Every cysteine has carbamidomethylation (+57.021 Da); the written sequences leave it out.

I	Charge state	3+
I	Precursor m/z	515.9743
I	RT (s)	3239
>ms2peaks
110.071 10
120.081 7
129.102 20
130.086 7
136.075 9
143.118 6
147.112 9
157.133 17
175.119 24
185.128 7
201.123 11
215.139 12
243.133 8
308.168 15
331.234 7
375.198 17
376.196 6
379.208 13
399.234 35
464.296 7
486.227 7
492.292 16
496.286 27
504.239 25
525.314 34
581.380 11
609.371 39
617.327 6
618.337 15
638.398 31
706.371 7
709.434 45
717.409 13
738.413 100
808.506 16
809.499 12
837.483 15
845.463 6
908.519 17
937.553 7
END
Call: RIEPLEVALGHLAK
Chance of being right: 99%
Modifications: none | Chemical formula: C70H120N20O19 | Monoisotopic mass: 1544.9039 Da | Backbone bonds with an ion: 9 of 13 | From protein: Titin (Ttn, A2ASS6) | Position in protein: 4349-4362 | Observed mass: 1544.901 Da
Peak labels:
738.413 → b6
709.434 → y7
609.371 → b5
399.234 → b3
525.314 → y5
638.398 → y6
496.286 → b4
129.102 → y1-18
157.133 → int(AL-28)
908.519 → b8
808.506 → y8
837.483 → b7
379.208 → int(ALGH)
215.139 → int(IE-28)
201.123 → y2-17
581.380 → a5
110.071 → imm H
147.112 → y1
243.133 → int(IE)
130.086 → y1-17
331.234 → y3
937.553 → y9
185.128 → int(AL)

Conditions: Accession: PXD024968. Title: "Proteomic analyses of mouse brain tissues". Taxonomy: Mus musculus. Enzymatic digestion was performed using trypsin. Fragmentation: HCD; instrument: Q Exactive HF.